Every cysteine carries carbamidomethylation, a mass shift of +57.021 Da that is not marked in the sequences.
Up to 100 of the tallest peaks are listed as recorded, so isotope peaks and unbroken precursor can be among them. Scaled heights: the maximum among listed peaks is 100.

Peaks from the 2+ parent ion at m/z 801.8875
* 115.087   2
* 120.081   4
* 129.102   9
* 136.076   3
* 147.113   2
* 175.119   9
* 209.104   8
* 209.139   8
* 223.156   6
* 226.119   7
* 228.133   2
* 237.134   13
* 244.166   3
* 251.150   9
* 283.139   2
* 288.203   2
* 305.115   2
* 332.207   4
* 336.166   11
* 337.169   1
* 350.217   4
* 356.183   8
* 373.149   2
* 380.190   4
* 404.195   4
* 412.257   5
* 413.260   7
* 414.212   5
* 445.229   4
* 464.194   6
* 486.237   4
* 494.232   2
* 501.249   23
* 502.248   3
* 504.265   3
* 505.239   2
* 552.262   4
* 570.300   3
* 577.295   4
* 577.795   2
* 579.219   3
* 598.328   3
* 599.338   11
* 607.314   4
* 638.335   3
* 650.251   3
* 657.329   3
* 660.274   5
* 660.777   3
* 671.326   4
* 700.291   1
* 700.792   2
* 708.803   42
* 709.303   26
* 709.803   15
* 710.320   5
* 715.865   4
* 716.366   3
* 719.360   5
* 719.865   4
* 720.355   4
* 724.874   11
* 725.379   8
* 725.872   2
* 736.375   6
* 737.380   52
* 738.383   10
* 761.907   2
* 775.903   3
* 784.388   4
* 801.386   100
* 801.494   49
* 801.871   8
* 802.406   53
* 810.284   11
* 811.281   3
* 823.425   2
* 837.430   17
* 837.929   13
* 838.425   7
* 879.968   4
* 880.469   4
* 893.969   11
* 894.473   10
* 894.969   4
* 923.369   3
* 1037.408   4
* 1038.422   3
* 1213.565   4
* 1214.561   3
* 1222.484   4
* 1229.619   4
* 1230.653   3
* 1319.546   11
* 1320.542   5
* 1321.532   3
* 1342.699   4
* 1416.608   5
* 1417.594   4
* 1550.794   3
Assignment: FNKDYSLAYPPCK - good
Mods: only the fixed ones
Matched intensity: 7%
Backbone bonds with an ion: 6 of 12
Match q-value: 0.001
From protein: Uncharacterized protein (PSYICH_LOCUS2493, A0A9P0CHA6)
Position in protein: 151-163
Residues the ladder does not order: F1-N2, Y5-Y9, P11-C12
Assignments:
| m/z | ion |
|---|---|
| 501.249 | y4 |
| 129.102 | y1-H2O |
| 1213.565 | y10 |
| 671.326 | y11++ |
| 404.195 | y3 |
| 120.081 | imm. F |
| 502.248 | y4 M+1 |
| 1214.561 | y10 M+1 |
| 136.076 | imm. Y |
| 147.113 | y1 |
| 505.239 | b4 |

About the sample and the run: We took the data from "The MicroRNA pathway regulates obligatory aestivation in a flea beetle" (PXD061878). The material is from Psylliodes chrysocephalus. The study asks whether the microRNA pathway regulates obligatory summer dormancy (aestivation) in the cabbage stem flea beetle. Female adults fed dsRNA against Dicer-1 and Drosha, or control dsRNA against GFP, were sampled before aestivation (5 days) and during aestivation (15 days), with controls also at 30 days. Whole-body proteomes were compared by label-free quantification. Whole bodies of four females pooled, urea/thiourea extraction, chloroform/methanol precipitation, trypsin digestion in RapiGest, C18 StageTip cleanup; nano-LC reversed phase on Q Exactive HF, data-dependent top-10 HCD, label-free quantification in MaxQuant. Experimental condition: material: whole body, adult females (pool of 4). Digested with trypsin. These are HCD spectra.